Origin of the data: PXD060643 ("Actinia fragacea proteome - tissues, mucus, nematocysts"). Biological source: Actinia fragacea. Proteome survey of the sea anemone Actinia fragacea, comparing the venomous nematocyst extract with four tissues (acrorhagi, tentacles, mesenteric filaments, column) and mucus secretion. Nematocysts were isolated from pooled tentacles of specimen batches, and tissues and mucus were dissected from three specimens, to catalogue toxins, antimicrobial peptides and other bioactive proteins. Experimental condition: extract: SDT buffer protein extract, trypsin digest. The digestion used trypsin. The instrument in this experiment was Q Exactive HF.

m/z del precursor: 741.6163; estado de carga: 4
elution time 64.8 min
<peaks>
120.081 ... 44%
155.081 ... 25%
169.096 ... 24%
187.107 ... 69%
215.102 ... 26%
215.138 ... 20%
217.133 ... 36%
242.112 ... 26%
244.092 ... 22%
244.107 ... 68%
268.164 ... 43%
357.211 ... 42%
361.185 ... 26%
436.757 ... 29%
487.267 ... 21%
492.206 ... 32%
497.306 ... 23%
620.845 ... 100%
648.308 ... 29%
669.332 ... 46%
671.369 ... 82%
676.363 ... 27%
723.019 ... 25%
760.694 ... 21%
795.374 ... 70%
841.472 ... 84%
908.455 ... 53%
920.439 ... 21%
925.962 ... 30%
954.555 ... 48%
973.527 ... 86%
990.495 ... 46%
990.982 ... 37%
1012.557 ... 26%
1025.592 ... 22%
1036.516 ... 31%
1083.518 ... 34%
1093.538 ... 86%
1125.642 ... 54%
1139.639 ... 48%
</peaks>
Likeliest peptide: DVENILNWEENQQHNVEIPFRPSR - very likely
Chemical formula: C129H195N39O42; Monoisotopic mass: 2962.4322 Da; Precursor mass error: +1.3 ppm; Matched intensity: 19%; Bond coverage: 7 of 23; Protein match: Cytoplasmic aconitate hydratase (LOC116308622, A0A6P8J4I9); Neutral mass: 2962.436 Da
Fragment ions:
imm(F)	120.081
a2	187.107
b2	215.102
y7^2+	436.757
y11^2+	676.363
y18^3+	760.694
y15^2+	925.962
y16^2+	990.495
y17^2+	1083.518